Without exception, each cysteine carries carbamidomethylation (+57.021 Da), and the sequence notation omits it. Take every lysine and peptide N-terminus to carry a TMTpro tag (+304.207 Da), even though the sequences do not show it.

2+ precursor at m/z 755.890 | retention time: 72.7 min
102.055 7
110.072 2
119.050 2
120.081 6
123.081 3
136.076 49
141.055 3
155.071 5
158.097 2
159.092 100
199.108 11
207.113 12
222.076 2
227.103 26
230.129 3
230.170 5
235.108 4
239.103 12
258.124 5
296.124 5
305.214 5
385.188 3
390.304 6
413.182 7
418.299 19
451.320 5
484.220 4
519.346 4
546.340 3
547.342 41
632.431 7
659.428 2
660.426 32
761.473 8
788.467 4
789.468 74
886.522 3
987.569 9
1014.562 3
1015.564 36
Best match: LEIEPEWAYG [0.99]
Molecular formula: C65[13C]7H104N12[15N]2O21
Calculated monoisotopic mass: 1509.7676 Da
Bond coverage: 7 of 9
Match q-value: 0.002
From protein: Peptidyl-prolyl cis-trans isomerase FKBP3 (FKBP3, Q00688)
Protein positions: 190-199
Species: Homo sapiens
Observed mass: 1509.765 Da
What each peak is: imm E at 102.055, imm Y at 136.076, imm W at 159.092, internal EP-CO at 199.108, internal AY-CO at 207.113, internal EP at 227.103, internal WA-CO at 230.129, internal AY at 235.108, y2+ at 239.103, internal WA at 258.124, cleaved tag at 305.214, a1+ at 390.304, internal PEW at 413.182, b1+ at 418.299, internal PEWA at 484.220, a2+ at 519.346, b2+ at 547.342, a3+ at 632.431, b3+ at 660.426, a4+ at 761.473, b4+ at 789.468, b5+ at 886.522, a6+ at 987.569, b6+ at 1015.564

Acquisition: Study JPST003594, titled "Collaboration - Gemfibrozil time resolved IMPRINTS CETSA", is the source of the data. Taxonomy: Homo sapiens. Sample conditions: strain: PC3; fraction: 5. Proteolysis: trypsin. Spectra were acquired by HCD fragmentation; the instrument was Q Exactive.